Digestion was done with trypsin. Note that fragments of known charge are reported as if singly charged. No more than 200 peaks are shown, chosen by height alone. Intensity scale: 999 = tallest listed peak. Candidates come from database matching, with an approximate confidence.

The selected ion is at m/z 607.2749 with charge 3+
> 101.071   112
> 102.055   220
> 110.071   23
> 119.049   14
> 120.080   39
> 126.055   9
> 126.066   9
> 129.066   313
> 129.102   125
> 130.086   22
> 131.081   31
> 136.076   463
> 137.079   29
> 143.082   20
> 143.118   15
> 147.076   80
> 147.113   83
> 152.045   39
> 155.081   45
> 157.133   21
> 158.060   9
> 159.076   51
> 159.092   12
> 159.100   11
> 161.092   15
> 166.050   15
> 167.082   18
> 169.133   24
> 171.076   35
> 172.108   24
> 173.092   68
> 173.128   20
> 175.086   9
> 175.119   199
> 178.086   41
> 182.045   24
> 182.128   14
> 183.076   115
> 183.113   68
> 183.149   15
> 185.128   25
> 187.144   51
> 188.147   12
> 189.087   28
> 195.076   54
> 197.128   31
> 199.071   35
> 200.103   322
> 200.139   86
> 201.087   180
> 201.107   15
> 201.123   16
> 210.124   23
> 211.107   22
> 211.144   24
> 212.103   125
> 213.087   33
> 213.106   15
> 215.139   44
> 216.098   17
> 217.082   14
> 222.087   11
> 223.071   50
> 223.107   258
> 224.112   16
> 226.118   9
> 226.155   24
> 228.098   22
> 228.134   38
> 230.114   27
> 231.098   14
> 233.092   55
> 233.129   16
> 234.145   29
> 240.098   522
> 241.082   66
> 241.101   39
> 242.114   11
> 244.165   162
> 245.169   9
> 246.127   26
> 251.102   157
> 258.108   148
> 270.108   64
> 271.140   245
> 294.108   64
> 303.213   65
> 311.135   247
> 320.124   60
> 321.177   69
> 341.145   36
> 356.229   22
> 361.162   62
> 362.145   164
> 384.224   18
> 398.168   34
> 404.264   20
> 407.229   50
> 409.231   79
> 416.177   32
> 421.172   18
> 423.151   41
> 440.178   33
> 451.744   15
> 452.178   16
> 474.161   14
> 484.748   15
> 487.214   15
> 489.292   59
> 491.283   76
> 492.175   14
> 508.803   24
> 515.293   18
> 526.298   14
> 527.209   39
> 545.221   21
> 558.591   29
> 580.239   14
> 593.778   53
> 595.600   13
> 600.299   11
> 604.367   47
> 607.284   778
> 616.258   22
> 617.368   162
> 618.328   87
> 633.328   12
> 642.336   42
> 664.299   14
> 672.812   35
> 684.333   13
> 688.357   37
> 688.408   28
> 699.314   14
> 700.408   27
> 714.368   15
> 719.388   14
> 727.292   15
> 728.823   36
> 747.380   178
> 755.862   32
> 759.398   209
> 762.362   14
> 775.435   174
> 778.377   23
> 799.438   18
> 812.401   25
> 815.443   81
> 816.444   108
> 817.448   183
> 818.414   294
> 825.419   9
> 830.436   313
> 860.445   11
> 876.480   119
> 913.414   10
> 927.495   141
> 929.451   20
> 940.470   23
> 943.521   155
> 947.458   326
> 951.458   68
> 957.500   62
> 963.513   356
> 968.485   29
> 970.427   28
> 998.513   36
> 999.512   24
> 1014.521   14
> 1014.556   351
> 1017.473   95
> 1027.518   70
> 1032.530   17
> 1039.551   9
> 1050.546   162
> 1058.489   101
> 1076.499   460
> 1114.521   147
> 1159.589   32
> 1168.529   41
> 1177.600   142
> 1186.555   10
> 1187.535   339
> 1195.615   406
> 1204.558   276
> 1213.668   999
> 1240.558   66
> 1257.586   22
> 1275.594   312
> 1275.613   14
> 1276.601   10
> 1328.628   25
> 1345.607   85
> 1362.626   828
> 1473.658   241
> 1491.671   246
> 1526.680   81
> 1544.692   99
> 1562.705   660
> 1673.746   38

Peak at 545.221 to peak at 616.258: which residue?
The spacing comes out at 71.037. That corresponds to alanine (A), residue mass 71.037.

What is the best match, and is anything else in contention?
EQAESAQEEAEEWKR (firm, 99%)

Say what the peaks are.
175.12,y1
303.21,y2
489.29,y3
747.38,y5
818.41,y6
947.46,y7
1076.50,y8
1204.56,y9
1275.59,y10
1362.63,y11
1491.67,y12
1562.71,y13
258.11,b2
545.22,b5
616.26,b6
929.45,y7-H2O
1058.49,y8-H2O
1186.56,y9-H2O
1187.54,y9-NH3
593.78,y9-H2O++
1257.59,y10-H2O
1345.61,y11-NH3
672.81,y11-H2O++
1473.66,y12-H2O
1544.69,y13-H2O
1673.75,y14-NH3
240.10,b2-H2O
241.08,b2-NH3
311.14,b3-H2O
440.18,b4-H2O
527.21,b5-H2O
727.29,b7-NH3
102.06,a1
230.11,a2
131.08,int. SA-CO
159.08,int. SA
172.11,int. QA-CO
173.09,int. AE-CO
183.08,int. AE-H2O
189.09,int. ES-CO
199.07,int. ES-H2O
200.10,int. QA
201.09,int. AE
217.08,int. ES
416.18,int. QAES
101.07,imm. Q
159.09,imm. W
201.11,int. QA isotope
241.10,b2-H2O isotope
1276.60,y10 isotope

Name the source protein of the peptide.
Interferon-induced guanylate-binding protein 1-like (LOC104213313, A0A1U7VGX1, Nicotiana sylvestris), residues 642 to 656; the same sequence is also encoded elsewhere (other genes: 4).

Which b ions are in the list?
b2, b5 and b6.